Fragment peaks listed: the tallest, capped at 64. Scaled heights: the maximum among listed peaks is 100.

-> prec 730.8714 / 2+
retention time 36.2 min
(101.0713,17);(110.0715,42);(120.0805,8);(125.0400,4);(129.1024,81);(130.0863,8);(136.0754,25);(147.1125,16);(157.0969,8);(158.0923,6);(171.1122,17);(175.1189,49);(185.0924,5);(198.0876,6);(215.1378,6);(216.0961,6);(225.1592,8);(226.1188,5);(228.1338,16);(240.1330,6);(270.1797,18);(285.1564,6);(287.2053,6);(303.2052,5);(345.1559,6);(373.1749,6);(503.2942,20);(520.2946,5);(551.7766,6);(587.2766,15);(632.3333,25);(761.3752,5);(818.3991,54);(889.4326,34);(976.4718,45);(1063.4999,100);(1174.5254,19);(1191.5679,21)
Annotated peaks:
* 175.1189 = y1
* 503.2942 = y4
* 632.3333 = y5
* 761.3752 = y6
* 818.3991 = y7
* 889.4326 = y8
* 976.4718 = y9
* 1063.4999 = y10
* 1191.5679 = y11
* 171.1122 = b2
* 270.1797 = b3
* 158.0923 = y1-NH3
* 1174.5254 = y11-NH3
* 587.2766 = y11-H2O^2
* 129.1024 = int(GV-CO)
* 157.0969 = int(GV)
* 198.0876 = int(QS-H2O)
* 216.0961 = int(QS)
* 228.1338 = int(VQ)
* 285.1564 = int(GVQ)
* 101.0713 = immonium Q
Rank 1: LGVQSSAGEESQLR (confidence 0.99)
Chemical formula: C59H101N19O24; Theoretical neutral mass: 1459.7267 Da; Intensity explained: 77%; Protein: Uncharacterized protein (DPMN_120775, A0A9D4GPK6); Location: 302-315

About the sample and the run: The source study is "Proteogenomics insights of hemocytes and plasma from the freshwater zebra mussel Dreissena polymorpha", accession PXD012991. Species sampled: Dreissena polymorpha. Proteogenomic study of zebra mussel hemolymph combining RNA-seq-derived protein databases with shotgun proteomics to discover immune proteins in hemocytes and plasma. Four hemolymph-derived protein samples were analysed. The digestion used trypsin. The instrument in this experiment was Q Exactive.